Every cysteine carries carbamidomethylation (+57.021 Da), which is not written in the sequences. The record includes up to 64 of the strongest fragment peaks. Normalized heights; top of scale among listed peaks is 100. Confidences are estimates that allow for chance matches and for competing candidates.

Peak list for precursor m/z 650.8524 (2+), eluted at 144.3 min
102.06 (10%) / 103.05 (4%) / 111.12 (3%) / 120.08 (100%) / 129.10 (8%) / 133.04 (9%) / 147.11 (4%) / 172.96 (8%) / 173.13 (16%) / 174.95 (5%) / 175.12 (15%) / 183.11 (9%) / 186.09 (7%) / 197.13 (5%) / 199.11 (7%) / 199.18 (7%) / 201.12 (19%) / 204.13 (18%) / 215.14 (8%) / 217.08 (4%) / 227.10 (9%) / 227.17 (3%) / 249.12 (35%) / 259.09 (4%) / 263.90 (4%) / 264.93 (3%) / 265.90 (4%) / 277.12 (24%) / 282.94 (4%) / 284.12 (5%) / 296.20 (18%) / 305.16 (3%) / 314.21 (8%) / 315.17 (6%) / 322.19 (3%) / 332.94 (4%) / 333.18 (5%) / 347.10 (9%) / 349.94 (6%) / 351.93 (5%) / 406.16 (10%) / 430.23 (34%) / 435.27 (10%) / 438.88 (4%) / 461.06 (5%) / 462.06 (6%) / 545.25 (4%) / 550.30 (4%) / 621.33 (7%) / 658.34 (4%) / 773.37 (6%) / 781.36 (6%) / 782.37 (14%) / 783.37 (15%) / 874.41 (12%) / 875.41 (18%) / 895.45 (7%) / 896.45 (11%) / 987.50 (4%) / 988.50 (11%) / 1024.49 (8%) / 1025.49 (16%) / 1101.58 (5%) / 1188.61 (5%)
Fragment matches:
102.06 → imm(E)
129.10 → y1-H2O
147.11 → y1
173.13 → a2
183.11 → b2-H2O
201.12 → b2
204.13 → y2
284.12 → int. PEG
296.20 → b3-H2O
314.21 → b3
315.17 → y3-H2O
333.18 → y3
430.23 → y4
545.25 → y5
658.34 → y6
773.37 → y7
874.41 → y8
987.50 → y9
Best match: ISLLTDLDPEGK (0.99)
Calculated monoisotopic mass: 1299.6922 Da | Explained intensity: 29% | Cleavages seen: 10 of 11 | Organism: Brugia malayi | Measured neutral mass: 1299.690 Da | Order not shown by the fragments: I1-S2

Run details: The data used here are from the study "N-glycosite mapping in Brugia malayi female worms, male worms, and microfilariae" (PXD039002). The origin of the sample is Brugia malayi. Sample conditions: material: whole worms; time: adult male; treatment: PNGase F deglycosylation in 18O water; extract: total tryptic peptides (no enrichment). The proteins had been digested by trypsin. Mass spectrometer used: Q Exactive.